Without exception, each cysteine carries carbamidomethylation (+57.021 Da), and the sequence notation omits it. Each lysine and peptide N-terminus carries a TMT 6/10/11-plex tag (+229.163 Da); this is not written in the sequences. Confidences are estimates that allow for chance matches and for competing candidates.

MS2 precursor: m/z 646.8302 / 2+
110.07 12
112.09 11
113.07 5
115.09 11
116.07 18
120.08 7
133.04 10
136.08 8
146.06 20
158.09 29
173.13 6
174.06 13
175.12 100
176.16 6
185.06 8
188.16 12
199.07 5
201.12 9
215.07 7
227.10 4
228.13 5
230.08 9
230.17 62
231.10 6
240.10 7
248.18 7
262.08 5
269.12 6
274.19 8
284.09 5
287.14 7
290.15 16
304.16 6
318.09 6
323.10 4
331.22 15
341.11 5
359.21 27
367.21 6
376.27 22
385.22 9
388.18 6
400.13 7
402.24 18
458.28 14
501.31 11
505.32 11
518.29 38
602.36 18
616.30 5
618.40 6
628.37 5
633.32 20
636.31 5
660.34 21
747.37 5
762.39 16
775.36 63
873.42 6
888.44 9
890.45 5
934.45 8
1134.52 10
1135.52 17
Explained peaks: 175.12 -> y1+ +R, 304.16 -> y2+ +E, 518.29 -> y4+ +LT, 633.32 -> y5+ +D, 934.45 -> y8+ +VSD, 359.21 -> b1+ +Q[Deamidated], 458.28 -> b2+ +V, 660.34 -> b4+ +SD, 775.36 -> b5+ +D, 888.44 -> b6+ +L, 158.09 -> y1-NH3+, 287.14 -> y2-NH3+, 388.18 -> y3-NH3+, 331.22 -> a1+, 747.37 -> a5+, 231.10 -> TE internal, 318.09 -> SDD internal, 112.09 -> R-NH3 immonium, 230.17 -> whole tag
Interpretation: Q[Deamidated]VSDDLTER [confident, 99%]
Error: -0.0 ppm
Cleavages seen: 7 of 8
Protein: Prohibitin 1 (PHB1, P35232)
Protein positions: 149-157
Taxon: Homo sapiens
Measured neutral mass: 1291.646 Da
Order taken from the database: S3-D4

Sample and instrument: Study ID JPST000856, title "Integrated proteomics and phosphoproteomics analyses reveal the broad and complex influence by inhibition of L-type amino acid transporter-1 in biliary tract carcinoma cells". Derived from Homo sapiens. Sample details: strain: KKU-213; material: biliary tract cancer cells; extract: whole proteome. The proteins had been digested by trypsin. The spectra were recorded on Q Exactive.